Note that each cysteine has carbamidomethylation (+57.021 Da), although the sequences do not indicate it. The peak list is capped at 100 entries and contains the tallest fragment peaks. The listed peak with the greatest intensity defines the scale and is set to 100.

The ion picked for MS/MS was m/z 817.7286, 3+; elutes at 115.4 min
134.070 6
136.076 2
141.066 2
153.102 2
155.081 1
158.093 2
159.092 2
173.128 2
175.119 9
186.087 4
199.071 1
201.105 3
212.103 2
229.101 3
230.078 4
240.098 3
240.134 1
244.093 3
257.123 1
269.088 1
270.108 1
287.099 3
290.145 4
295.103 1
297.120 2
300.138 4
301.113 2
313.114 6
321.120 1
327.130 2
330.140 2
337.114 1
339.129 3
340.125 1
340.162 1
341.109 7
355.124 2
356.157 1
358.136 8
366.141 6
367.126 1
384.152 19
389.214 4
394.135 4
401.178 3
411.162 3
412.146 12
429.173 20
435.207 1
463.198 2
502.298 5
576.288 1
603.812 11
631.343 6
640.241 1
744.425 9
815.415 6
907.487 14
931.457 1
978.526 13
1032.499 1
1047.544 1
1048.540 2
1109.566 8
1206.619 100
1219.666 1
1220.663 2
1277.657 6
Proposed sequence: LITCASEVGIWDYQPDEVVEK (confidence 60%)
Marked peaks: imm Y 136.08 | imm W 159.09 | y(7) 815.42 | b(9) 931.46

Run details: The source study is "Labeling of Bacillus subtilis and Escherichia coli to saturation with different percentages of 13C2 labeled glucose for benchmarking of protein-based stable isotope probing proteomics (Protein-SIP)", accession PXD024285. The study's record names Escherichia coli and Bacillus subtilis subsp. subtilis 6051-HGW. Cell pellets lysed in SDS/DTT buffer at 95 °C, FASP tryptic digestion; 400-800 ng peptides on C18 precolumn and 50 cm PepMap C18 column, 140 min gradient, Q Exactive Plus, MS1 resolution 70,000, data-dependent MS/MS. Conditions of this sample: strain: K12; material: cells; medium: M9 minimal medium with glucose; treatment: glucose-2-13C labeling; dose: 0% 13C2 glucose (natural abundance). Protease: trypsin. Fragment spectra were generated by HCD and measured on Q Exactive Plus.